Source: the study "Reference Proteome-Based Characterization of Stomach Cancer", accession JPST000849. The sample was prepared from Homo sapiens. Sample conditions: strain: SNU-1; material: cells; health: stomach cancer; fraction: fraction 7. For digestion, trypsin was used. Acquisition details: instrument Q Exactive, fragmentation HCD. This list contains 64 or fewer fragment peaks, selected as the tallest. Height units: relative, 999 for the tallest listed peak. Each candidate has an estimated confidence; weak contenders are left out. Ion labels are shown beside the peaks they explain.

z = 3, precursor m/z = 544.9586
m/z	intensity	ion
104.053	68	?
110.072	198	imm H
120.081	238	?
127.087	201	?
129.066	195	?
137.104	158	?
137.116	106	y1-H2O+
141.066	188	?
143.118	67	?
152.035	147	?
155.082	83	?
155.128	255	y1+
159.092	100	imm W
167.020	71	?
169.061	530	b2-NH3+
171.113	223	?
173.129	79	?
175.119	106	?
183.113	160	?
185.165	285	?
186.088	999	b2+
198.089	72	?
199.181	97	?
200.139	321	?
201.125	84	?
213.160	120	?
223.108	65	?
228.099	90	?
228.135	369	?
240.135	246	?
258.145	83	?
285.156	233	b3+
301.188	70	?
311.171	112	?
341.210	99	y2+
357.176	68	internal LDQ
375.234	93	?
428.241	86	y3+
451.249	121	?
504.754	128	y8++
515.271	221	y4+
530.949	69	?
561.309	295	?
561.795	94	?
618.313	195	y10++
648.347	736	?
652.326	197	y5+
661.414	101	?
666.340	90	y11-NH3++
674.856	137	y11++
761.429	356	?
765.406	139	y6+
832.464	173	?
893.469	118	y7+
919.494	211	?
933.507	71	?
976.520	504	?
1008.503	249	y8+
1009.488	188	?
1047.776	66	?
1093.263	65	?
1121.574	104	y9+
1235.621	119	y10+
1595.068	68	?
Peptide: GQVINLDQLHSSWK[+8.0142]
Probability correct: 99%
Also possible: none close
Chemical formula: C66[13C]6H113N19[15N]2O22; Theoretical neutral mass: 1631.8511 Da; Matched intensity: 38%; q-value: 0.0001; Source protein: Protein FAM91A1 (FAM91A1, Q658Y4); Protein positions: 299-312; Neutral mass: 1631.854 Da; Stretches of unproven order: G1-Q2